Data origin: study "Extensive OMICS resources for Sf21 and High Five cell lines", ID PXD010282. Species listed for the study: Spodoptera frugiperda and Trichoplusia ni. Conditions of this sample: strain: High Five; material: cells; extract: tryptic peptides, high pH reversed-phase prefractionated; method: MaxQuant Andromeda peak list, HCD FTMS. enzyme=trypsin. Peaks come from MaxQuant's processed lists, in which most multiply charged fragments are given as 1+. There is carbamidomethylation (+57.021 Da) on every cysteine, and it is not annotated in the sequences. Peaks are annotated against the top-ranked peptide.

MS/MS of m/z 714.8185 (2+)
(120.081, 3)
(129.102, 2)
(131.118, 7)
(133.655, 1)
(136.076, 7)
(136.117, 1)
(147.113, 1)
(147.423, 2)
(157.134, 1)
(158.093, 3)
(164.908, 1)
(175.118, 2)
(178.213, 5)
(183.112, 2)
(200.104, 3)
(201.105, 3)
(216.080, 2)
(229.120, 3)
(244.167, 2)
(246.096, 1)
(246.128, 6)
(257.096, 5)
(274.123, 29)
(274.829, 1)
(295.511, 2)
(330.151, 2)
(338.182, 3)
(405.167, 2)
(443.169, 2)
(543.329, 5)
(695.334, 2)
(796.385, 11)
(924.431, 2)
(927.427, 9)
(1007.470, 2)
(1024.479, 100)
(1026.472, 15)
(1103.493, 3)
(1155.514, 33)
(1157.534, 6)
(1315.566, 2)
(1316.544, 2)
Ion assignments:
  136.076 immonium Y
  158.093 y1-NH3+
  175.118 y1+
  229.120 int VE
  246.128 a2+
  274.123 b2+
  330.151 int PMT
  338.182 y2+
  405.167 b3+
  695.334 y5+
  796.385 y6+
  927.427 y7+
  1007.470 y8-NH3+
  1024.479 y8+
  1155.514 y9+
  1315.566 y10+
Rank 1: ICMPMTVEEYR
Certainty: very high
Alternatives: nothing close
Elemental formula: C60H97N15O19S3 | Precursor mass error: -1.6 ppm | Intensity explained: 73% | Backbone bonds with an ion: 8 of 10